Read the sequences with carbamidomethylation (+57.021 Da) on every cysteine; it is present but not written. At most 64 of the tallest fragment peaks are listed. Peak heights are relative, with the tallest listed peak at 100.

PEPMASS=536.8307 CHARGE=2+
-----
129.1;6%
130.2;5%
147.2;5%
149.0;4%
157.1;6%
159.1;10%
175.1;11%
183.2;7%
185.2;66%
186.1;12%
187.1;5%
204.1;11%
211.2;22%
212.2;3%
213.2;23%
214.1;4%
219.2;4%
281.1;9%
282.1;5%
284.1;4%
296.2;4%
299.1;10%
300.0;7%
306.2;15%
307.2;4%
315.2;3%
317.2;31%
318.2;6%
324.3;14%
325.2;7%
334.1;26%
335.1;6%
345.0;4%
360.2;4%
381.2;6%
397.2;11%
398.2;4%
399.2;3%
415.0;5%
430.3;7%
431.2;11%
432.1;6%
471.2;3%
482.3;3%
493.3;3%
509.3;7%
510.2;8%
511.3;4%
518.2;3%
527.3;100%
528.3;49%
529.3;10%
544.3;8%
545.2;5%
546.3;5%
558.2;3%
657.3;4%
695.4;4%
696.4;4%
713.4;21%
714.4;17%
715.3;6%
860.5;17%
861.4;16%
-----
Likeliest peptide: LVFWPLIGK
Confidence in the match: 0.99
Modified residues: none | Formula: C56H85N11O10 | Calculated monoisotopic mass: 1071.6481 Da | Bond coverage: 7 of 8 | Order not fixed by the main ion series: L1-V2
Matched peaks: y5 (527.3); a2 (185.2); y3 (317.2); b2 (213.2); y6 (713.4); y7 (860.5); y7²⁺ (431.2); y2 (204.1); y3-H2O (299.1); immonium W (159.1); y4 (430.3); y5-H2O (509.3); y1-H2O (129.1); y1 (147.2); y6-NH3 (696.4); b3 (360.2); y6-H2O (695.4)

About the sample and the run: Species sampled: Trichodesmium erythraeum IMS101. Experimental condition: strain: IMS101. Enzyme used for proteolysis: trypsin. Instrument: Orbitrap Fusion. Fragment masses are of low resolution, good to about 0.5 m/z.